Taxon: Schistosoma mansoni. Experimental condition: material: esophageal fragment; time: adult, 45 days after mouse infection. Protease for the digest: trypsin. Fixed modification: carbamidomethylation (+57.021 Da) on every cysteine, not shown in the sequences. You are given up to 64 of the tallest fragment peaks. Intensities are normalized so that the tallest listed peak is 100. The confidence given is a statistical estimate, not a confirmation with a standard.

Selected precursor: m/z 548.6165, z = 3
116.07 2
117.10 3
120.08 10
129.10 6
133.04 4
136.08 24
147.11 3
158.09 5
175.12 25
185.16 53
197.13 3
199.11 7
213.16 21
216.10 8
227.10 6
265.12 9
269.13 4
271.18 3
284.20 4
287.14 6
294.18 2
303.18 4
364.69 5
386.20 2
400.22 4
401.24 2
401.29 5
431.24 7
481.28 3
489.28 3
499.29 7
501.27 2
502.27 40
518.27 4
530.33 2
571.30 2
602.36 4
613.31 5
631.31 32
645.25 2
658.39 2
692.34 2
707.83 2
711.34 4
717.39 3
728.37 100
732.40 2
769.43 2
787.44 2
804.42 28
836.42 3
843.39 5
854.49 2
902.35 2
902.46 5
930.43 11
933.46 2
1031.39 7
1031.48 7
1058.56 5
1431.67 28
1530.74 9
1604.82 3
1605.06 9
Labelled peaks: 175.12 -> y_1+ | 401.29 -> y_3+ | 530.33 -> y_4+ | 658.39 -> y_5+ | 787.44 -> y_6+ | 902.46 -> y_7+ | 1058.56 -> y_8+ | 1431.67 -> y_11+ | 1530.74 -> y_12+ | 213.16 -> b_2+ | 158.09 -> y_1-NH3+ | 271.18 -> y_2-NH3+ | 707.83 -> y_11-NH3++ | 185.16 -> a_2+
Peptide: LVEEDRDEQEILR
ID confidence: 0.90
Elemental formula: C68H114N20O27; Precursor error: +7.0 ppm; Bond coverage: 9 of 12; Protein's organism: Schistosoma mansoni
Likely co-fragmented peptide: VLASQITSDPEAQQR, charge 3, m/z 548.28; its peaks: 284.20 -> b_3+ | 303.18 -> y_2+ | 431.24 -> y_3+ | 499.29 -> b_5+ | 502.27 -> y_4+ | 631.31 -> y_5+ | 728.37 -> y_6+ | 843.39 -> y_7+ | 930.43 -> y_8+ | 1031.48 -> y_9+